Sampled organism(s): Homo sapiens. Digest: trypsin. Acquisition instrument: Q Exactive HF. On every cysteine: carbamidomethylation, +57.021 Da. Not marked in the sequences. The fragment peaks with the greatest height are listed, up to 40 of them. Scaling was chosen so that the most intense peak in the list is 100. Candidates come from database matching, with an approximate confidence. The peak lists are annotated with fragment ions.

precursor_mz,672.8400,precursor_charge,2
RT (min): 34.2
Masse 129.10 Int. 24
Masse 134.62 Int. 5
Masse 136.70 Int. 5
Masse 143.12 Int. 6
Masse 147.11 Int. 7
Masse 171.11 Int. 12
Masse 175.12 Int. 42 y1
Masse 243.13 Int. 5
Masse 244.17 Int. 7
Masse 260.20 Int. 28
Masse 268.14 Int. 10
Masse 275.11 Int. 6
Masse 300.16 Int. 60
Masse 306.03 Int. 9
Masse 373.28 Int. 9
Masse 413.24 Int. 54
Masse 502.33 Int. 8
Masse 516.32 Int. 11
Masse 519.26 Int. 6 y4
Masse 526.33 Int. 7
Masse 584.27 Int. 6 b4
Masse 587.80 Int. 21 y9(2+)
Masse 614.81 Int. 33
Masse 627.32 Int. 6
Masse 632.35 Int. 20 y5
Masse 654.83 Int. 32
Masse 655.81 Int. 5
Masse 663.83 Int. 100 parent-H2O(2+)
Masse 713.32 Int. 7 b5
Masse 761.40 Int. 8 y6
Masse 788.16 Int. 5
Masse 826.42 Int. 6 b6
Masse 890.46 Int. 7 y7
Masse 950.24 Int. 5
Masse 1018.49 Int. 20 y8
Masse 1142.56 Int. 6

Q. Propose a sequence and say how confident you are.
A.
#1 [Acetyl]-QRQEELCLAR (very likely, 90%)

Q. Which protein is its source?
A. Retinol-binding protein 4 (RBP4, P02753), residues 172 to 181.

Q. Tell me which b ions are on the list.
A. b4, b5 and b6.

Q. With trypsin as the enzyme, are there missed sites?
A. 1 missed: after R2.